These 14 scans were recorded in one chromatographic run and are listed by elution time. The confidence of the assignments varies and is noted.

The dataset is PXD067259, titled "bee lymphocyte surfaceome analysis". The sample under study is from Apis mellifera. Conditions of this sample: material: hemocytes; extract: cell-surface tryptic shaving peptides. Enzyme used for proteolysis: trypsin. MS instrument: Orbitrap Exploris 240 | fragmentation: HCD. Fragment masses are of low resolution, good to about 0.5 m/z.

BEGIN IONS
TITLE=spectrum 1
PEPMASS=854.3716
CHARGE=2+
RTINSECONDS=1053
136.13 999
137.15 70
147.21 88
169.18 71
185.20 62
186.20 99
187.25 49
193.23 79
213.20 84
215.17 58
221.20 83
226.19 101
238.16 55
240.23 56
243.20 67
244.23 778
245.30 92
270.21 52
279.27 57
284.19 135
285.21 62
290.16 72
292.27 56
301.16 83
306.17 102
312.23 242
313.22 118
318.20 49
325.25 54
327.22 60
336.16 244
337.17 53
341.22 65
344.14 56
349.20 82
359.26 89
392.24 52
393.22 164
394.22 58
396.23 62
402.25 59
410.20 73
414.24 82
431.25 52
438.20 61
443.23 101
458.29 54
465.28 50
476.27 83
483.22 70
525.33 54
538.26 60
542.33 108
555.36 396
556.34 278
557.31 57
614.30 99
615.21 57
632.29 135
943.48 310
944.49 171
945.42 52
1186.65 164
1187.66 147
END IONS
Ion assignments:
136.13 → imm Y
147.21 → y1+
226.19 → y2-H2O+
244.23 → y2+
318.20 → b3-H2O+
336.16 → b3+
341.22 → y3-H2O+
359.26 → y3+
393.22 → b4+
394.22 → b4+ isotope
458.29 → y4+
538.26 → y5-NH3+
555.36 → y5+
1186.65 → y12+
1187.66 → y12+ isotope
Assignment: DGYGQPDGGSSMPVDPK with an M+1 precursor
Confidence: very high, 99%
Bonds covered: 8 of 16

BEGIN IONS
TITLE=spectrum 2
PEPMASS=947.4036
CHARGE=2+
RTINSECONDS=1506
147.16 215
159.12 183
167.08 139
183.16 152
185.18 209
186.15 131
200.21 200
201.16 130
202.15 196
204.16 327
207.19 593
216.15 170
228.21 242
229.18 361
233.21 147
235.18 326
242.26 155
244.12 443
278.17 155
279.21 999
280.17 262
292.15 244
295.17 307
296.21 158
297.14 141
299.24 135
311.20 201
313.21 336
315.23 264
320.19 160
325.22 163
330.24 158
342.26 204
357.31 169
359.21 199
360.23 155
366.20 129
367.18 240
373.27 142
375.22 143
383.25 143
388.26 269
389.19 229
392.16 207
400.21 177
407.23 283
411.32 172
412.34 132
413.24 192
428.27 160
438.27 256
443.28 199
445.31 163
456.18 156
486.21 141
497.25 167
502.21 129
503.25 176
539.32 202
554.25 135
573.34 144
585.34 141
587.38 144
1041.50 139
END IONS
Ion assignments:
147.16 → y1+
204.16 → y2+
207.19 → a2+
235.18 → b2+
292.15 → b3+
367.18 → y3+
407.23 → b4+
438.27 → y4+
502.21 → b5-H2O+
539.32 → y5+
1041.50 → y10+
Assignment: SFGDISNMSDGDQTAYGK with an M+1 precursor
Confidence: very high, 99%
Bonds covered: 9 of 17

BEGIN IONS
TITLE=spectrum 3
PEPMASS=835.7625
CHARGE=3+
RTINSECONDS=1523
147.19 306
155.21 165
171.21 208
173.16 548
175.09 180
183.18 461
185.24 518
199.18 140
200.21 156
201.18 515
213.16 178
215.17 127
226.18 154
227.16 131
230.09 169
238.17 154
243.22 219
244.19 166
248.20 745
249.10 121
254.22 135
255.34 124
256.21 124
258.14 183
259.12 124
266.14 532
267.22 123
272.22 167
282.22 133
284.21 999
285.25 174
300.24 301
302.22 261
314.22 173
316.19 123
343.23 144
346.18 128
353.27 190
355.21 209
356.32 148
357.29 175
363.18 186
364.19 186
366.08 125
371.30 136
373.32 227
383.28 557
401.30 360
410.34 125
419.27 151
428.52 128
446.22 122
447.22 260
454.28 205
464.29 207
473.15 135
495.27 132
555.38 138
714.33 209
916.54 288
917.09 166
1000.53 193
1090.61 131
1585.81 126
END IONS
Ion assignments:
147.19 → y1+
173.16 → a2+
183.18 → b2-H2O+
201.18 → b2+
248.20 → y2+
284.21 → b3-H2O+
302.22 → b3+
314.22 → y5++
346.18 → y3-NH3+
363.18 → y3+
373.32 → a4+
383.28 → b4-H2O+
401.30 → b4+
446.22 → y4-H2O+
447.22 → y4-NH3+
464.29 → y4+
714.33 → y6+
916.54 → y17++
Assignment: VTTVVATPGAGPDRPQEISYTDTK with an M+2 precursor
Confidence: high, 90%
Bonds covered: 10 of 23

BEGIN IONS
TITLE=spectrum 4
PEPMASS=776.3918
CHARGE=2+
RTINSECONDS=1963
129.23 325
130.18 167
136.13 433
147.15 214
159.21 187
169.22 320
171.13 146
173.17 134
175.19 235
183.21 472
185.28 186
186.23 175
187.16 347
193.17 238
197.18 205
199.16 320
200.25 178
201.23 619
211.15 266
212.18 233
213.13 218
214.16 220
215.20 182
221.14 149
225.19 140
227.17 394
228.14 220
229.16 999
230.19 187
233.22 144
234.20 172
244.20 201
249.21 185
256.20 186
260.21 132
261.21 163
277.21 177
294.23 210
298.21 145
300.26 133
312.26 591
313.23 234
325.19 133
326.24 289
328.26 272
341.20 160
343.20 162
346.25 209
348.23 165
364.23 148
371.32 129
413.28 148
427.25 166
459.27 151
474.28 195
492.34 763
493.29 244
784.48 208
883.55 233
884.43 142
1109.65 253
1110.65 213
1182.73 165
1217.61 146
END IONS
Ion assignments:
129.23 → y1-H2O+
136.13 → imm Y
147.15 → y1+
201.23 → a2+
211.15 → b2-H2O+
229.16 → b2+
277.21 → y2-NH3+
294.23 → y2+
300.26 → a3+
328.26 → b3+
492.34 → y4+
493.29 → y4+ isotope
784.48 → y6+
883.55 → y7+
884.43 → y7+ isotope
1109.65 → y9+
1110.65 → y9+ isotope
Assignment: VEVNPEVYEPTFK with an M+1 precursor
Confidence: very high, 99%
Bonds covered: 8 of 12

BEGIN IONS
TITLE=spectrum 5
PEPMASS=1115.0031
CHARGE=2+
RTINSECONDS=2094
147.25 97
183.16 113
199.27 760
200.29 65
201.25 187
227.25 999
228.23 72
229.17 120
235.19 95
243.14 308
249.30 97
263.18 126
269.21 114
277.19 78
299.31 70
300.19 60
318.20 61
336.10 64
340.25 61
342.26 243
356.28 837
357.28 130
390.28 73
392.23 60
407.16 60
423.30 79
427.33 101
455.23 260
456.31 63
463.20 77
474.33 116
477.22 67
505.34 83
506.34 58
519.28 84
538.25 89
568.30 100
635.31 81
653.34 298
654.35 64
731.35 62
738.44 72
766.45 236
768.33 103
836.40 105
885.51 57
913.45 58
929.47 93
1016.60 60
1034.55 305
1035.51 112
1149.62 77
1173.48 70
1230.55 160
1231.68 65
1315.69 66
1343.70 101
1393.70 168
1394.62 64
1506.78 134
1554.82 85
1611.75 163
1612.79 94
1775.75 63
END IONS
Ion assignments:
199.27 → a2+
227.25 → b2+
269.21 → y2+
356.28 → b3+
357.28 → b3+ isotope
427.33 → a4+
455.23 → b4+
456.31 → b4+ isotope
836.40 → y7+
1016.60 → y9-H2O+
1034.55 → y9+
1035.51 → y9+ isotope
1149.62 → y10+
1393.70 → b13+
1394.62 → b13+ isotope
1554.82 → y14+
1611.75 → y15+
1612.79 → y15+ isotope
Assignment: ILEVYGGGQYDPTHSDDIYS
Confidence: high, 90%
Bonds covered: 9 of 19

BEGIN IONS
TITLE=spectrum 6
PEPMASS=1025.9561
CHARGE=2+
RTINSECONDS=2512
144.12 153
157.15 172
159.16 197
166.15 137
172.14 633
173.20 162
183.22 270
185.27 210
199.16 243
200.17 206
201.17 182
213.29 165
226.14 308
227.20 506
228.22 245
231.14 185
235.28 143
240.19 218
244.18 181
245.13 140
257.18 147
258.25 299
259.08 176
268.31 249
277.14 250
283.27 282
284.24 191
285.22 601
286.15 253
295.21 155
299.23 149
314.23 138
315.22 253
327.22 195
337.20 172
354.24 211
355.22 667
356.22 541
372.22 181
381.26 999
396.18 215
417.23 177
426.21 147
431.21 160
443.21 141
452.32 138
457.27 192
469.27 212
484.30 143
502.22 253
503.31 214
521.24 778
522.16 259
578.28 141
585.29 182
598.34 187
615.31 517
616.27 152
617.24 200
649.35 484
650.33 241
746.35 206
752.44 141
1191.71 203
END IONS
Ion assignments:
144.12 → a2+
159.16 → imm W
166.15 → y1+
172.14 → b2+
257.18 → a3+
268.31 → b3-NH3+
277.14 → y2-H2O+
285.22 → b3+
295.21 → y2+
354.24 → b4-H2O+
355.22 → b4-NH3+
372.22 → b4+
452.32 → b5-NH3+
469.27 → b5+
521.24 → y4+
522.16 → y4+ isotope
598.34 → b6+
649.35 → y5+
650.33 → y5+ isotope
Assignment: NGISPEQFDEWVKPEEM[+15.9949]
Confidence: very high, 99%
Bonds covered: 9 of 16

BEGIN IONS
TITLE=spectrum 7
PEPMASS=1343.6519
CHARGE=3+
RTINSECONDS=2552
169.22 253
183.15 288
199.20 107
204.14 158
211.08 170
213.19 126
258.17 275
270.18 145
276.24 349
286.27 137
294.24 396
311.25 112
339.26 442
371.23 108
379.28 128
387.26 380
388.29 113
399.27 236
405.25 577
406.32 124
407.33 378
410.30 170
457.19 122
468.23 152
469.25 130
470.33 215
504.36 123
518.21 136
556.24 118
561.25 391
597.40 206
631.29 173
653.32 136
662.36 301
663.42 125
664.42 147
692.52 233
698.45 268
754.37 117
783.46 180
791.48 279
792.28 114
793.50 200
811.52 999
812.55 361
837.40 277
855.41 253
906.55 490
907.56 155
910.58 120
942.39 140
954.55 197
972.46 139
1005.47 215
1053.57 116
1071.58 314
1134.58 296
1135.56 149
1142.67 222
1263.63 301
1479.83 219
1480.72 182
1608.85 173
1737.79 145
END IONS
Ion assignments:
258.17 → y2-H2O+ or b2-H2O+
276.24 → y2+ or b2+
387.26 → b3-H2O+ or y3-H2O+
405.25 → y3+ or b3+
504.36 → y4+
561.25 → y5+
662.36 → y6+
663.42 → y6+ isotope
698.45 → b6+
791.48 → y7+
792.28 → y7+ isotope
793.50 → b7-H2O+
811.52 → b7+
812.55 → b7+ isotope
906.55 → y8+
907.56 → y8+ isotope
1005.47 → y9+
1134.58 → y10+
1135.56 → y10+ isotope
1263.63 → y11+
1479.83 → y13+
1480.72 → y13+ isotope
1608.85 → y14+
1737.79 → y15+
Assignment: FKEPPVIPATEAGGSTTVVAPIQEESEEEVDETGVEEK with an M+1 precursor
Confidence: high, 90%
Bonds covered: 13 of 37

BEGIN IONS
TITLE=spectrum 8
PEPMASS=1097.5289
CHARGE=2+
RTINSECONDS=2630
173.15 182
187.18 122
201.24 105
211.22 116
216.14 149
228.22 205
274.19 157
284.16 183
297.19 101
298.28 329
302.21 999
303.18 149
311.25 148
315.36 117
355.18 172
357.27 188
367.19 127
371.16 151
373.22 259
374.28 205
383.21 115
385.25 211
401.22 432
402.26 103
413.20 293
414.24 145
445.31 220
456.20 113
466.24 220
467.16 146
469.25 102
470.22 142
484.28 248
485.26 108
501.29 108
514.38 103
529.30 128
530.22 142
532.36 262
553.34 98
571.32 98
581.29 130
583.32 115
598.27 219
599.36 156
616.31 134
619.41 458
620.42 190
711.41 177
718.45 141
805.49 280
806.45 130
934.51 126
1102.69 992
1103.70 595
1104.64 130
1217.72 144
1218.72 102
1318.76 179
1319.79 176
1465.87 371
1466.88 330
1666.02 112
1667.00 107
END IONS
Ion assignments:
173.15 → b2+
274.19 → a3+
284.16 → b3-H2O+
302.21 → b3+
357.27 → y3-NH3+
373.22 → a4+
374.28 → y3+
383.21 → b4-H2O+
401.22 → b4+
402.26 → b4+ isotope
445.31 → y4+
501.29 → a5+
514.38 → y5-H2O+
529.30 → b5+
532.36 → y5+
598.27 → b6-H2O+
616.31 → b6+
619.41 → y6+
620.42 → y6+ isotope
711.41 → b7-H2O+
718.45 → y7+
805.49 → y8+
806.45 → y8+ isotope
934.51 → y9+
1102.69 → y11+
1103.70 → y11+ isotope
1217.72 → y12+
1218.72 → y12+ isotope
1318.76 → y13+
1319.79 → y13+ isotope
1465.87 → y14+
1466.88 → y14+ isotope
1666.02 → y16+
1667.00 → y16+ isotope
Assignment: N[+0.9840]GEVQSIFTDPAESVSSANLK
Confidence: very high, 98%
Bonds covered: 16 of 20

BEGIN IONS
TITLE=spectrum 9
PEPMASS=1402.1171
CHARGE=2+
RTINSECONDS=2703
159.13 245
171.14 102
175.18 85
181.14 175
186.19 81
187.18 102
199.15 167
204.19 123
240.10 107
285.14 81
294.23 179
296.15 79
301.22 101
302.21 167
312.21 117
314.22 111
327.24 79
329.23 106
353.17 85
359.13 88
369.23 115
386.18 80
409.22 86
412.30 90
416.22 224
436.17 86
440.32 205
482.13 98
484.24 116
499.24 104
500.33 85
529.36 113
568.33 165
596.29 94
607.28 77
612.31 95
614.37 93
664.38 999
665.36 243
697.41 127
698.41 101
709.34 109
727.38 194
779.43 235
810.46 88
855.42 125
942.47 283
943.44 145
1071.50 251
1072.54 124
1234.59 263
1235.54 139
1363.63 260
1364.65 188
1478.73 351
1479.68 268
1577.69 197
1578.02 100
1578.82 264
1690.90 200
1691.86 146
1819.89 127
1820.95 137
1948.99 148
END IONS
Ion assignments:
159.13 → imm W
175.18 → y1+
301.22 → b3+
416.22 → b4+
436.17 → y4+
596.29 → b6-H2O+
607.28 → y6+
614.37 → b6+
664.38 → y7+
665.36 → y7+ isotope
709.34 → b7-H2O+
727.38 → b7+
779.43 → y8+
855.42 → b8+
942.47 → y9+
943.44 → y9+ isotope
1071.50 → y10+
1072.54 → y10+ isotope
1234.59 → y11+
1235.54 → y11+ isotope
1363.63 → y12+
1364.65 → y12+ isotope
1478.73 → y13+
1479.68 → y13+ isotope
1577.69 → y14+
1690.90 → y15+
1691.86 → y15+ isotope
1819.89 → y16+
1820.95 → y16+ isotope
Assignment: GGWDPTLQQEIVDEYEYDGGNSSSR with an M+1 precursor
Confidence: very high, 98%
Bonds covered: 18 of 24

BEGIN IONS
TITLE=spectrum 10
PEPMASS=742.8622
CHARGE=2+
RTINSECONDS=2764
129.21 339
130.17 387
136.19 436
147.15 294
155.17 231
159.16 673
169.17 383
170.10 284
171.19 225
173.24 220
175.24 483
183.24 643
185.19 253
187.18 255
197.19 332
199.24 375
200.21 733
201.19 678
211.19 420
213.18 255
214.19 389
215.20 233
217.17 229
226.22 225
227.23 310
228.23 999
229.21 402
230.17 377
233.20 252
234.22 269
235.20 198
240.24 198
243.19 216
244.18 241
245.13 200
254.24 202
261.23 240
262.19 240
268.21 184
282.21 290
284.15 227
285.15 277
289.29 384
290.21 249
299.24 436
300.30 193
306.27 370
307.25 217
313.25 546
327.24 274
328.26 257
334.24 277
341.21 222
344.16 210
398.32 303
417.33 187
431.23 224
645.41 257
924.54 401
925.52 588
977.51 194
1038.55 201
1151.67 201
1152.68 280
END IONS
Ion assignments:
175.24 → y1+
306.27 → a2+
334.24 → b2+
431.23 → b3-NH3+
924.54 → y8+
1151.67 → y10+
Assignment: WFNIGSVETFER
Confidence: low, 40%

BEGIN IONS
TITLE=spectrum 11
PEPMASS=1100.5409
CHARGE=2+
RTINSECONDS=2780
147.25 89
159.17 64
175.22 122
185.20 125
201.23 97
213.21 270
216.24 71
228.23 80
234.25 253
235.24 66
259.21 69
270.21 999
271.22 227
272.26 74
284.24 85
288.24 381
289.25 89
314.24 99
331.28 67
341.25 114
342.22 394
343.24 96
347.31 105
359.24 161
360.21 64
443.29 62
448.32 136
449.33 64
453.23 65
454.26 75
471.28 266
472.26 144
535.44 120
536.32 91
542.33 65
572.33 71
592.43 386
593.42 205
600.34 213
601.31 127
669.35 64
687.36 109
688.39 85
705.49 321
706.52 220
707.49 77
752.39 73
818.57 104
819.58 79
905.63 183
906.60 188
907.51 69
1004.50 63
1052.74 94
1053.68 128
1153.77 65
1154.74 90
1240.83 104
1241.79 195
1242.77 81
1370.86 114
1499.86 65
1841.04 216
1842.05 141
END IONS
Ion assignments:
147.25 → y1+
175.22 → b2+
216.24 → y2-H2O+
234.25 → y2+
270.21 → b3-H2O+
288.24 → b3+
331.28 → a4+
341.25 → b4-H2O+
347.31 → y3+
359.24 → b4+
448.32 → y4+
535.44 → y5+
592.43 → y6+
705.49 → y7+
818.57 → y8+
905.63 → y9+
1052.74 → y10+
1153.77 → y11+
1240.83 → y12+
Assignment: SSLAPDEEESTFSILGSTISK with an M+2 precursor
Confidence: very high, 99%
Bonds covered: 15 of 20

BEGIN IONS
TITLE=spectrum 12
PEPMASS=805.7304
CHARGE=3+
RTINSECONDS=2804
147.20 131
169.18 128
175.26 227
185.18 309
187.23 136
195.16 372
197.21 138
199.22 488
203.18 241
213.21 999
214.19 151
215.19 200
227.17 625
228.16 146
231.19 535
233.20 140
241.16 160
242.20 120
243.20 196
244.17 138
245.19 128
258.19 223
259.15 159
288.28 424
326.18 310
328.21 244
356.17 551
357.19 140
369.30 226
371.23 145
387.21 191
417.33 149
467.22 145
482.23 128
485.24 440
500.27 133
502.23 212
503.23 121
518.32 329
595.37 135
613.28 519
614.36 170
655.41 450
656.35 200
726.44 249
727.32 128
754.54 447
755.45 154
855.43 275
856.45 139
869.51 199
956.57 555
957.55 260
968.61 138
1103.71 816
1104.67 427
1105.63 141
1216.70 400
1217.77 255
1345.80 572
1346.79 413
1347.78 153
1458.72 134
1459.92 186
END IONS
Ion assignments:
175.26 → y1+
203.18 → a2+
213.21 → b2-H2O+
231.19 → b2+
288.28 → y2+
326.18 → b3-H2O+
328.21 → y5++
417.33 → y3+
500.27 → y4-H2O+
518.32 → y4+
655.41 → y5+
656.35 → y5+ isotope
754.54 → y6+
755.45 → y6+ isotope
869.51 → y7+
956.57 → y8+
957.55 → y8+ isotope
1103.71 → y9+
1104.67 → y9+ isotope
1216.70 → y10+
1217.77 → y10+ isotope
1345.80 → y11+
1346.79 → y11+ isotope
1458.72 → b12+ or y12+
Assignment: ETIPEEEQIEIFSDVHTELR with an M+1 precursor
Confidence: very high, 99%
Bonds covered: 12 of 19

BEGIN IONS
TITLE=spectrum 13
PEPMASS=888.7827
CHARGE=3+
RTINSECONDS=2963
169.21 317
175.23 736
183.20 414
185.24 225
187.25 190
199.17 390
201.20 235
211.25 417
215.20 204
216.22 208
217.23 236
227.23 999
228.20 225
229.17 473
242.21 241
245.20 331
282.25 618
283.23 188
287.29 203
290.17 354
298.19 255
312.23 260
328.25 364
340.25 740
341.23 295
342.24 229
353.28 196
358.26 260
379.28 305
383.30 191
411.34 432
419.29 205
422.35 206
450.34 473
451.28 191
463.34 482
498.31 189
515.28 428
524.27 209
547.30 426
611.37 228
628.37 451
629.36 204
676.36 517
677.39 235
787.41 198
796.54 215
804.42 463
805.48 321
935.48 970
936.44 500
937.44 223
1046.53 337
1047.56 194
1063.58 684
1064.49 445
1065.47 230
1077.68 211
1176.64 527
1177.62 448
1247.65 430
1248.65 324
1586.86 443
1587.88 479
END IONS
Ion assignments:
175.23 → y1+
201.20 → a2+
229.17 → b2+
290.17 → y2+
419.29 → y3+
547.30 → y4+
611.37 → b6-NH3+
628.37 → b6+
629.36 → b6+ isotope
676.36 → y5+
677.39 → y5+ isotope
787.41 → y6-NH3+
796.54 → b8+
804.42 → y6+
935.48 → y7+
936.44 → y7+ isotope
1046.53 → y8-NH3+
1047.56 → y8-NH3+ isotope
1063.58 → y8+
1064.49 → y8+ isotope
1077.68 → b11+
1176.64 → y9+
1177.62 → y9+ isotope
1247.65 → y10+
1248.65 → y10+ isotope
1586.86 → y13+
1587.88 → y13+ isotope
Assignment: LDLTNAPAPLAPELALQMQEQEDR with an M+1 precursor
Confidence: very high, 99%
Bonds covered: 14 of 23

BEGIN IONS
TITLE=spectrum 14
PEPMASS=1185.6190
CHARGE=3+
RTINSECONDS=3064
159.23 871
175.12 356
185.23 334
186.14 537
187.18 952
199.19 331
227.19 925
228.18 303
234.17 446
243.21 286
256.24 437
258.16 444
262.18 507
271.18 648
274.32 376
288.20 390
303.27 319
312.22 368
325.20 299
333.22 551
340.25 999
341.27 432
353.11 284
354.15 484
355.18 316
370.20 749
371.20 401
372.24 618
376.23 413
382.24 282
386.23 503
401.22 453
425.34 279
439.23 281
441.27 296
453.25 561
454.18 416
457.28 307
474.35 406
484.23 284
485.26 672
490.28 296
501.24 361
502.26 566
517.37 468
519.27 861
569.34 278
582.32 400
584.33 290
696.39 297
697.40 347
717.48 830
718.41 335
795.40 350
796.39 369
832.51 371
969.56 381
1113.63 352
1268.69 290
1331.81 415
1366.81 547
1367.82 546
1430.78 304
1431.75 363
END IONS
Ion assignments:
159.23 → a2+
175.12 → y1+
187.18 → b2+
258.16 → b3+
303.27 → y2+
372.24 → b4+
517.37 → y4+
519.27 → b5+
717.48 → y6+
718.41 → y6+ isotope
832.51 → y7+
969.56 → y8+
1268.69 → y22++
1331.81 → y11+
1430.78 → y12+
Assignment: SVANFIDVNGVVIPELIENVVTNM[+15.9949]HDSLTIQR with an M+2 precursor
Confidence: high, 85%
Bonds covered: 13 of 31